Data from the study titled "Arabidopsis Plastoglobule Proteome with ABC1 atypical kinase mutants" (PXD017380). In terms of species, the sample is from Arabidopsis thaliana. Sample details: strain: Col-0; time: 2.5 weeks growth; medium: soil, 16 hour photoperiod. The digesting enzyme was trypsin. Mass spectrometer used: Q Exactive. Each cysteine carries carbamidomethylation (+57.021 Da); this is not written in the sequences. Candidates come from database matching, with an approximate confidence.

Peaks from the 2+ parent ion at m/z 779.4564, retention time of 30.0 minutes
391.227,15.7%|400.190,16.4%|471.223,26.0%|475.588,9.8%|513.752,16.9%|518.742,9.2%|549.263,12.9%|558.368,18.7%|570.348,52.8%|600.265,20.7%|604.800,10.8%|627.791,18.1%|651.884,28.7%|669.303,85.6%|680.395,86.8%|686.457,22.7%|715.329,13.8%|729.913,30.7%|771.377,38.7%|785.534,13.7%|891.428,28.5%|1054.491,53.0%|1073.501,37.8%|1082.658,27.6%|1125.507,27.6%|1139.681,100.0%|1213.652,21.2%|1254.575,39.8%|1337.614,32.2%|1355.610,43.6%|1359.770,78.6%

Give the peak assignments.
y(5) = 558.368, y(6) = 686.457, y(7) = 785.534, y(10) = 1082.658, y(11) = 1139.681, y(11)++ = 570.348, y(12)++ = 651.884, y(13) = 1359.770, y(13)++ = 680.395, y(14)++ = 729.913

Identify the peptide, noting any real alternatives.
VVGYGPEAVKGQLIK 0.99